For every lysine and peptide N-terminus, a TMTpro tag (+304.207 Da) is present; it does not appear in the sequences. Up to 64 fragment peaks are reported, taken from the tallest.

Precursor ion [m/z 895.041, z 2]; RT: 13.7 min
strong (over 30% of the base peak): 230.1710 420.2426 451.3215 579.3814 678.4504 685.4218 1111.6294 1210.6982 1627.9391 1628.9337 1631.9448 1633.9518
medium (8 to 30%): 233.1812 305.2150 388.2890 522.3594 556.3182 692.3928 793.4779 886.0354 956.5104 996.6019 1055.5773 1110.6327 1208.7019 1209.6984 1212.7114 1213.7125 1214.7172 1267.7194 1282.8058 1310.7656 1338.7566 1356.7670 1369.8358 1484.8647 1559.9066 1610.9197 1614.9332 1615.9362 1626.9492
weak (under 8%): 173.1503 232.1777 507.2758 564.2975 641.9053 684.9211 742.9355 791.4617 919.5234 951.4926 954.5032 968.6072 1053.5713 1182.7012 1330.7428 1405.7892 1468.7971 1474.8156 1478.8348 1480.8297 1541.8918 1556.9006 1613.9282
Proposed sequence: DSGKDVGAK
Probability correct: 0.99
Modifications: only the fixed ones
Monoisotopic mass: 1788.0563 Da
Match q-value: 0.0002
From protein: Phenylalanine--tRNA ligase beta subunit (Farsb, Q9WUA2)
Residues: 484-492
Neutral mass: 1788.067 Da
Labelled peaks: 305.2150 (intact tag), 420.2426 (b_1), 451.3215 (y_1), 507.2758 (b_2), 522.3594 (y_2), 556.3182 (b_5^2), 564.2975 (b_3), 579.3814 (y_3), 641.9053 (y_7^2), 678.4504 (y_4), 685.4218 (y_8^2), 692.3928 (internal SGKD), 793.4779 (y_5), 886.0354 (parent-H2O^2), 968.6072 (a_4), 996.6019 (b_4), 1111.6294 (b_5), 1182.7012 (a_6), 1210.6982 (b_6), 1267.7194 (b_7), 1282.8058 (y_7), 1310.7656 (a_8), 1338.7566 (b_8), 1369.8358 (y_8)

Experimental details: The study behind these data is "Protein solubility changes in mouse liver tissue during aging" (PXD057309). Taxonomy: Mus musculus. Liver fractions run on short gels, in-gel trypsin digestion, TMT 18-plex labelling, pooled, basic pH reverse-phase offline fractionation, nano C18 acidic LC-MS/MS (90 min) in data-dependent HCD mode. Sample conditions: run type: fraction series; material: liver; fraction: 40. Protein cleavage by trypsin. Fragmentation by HCD; spectra measured on Orbitrap Exploris 480.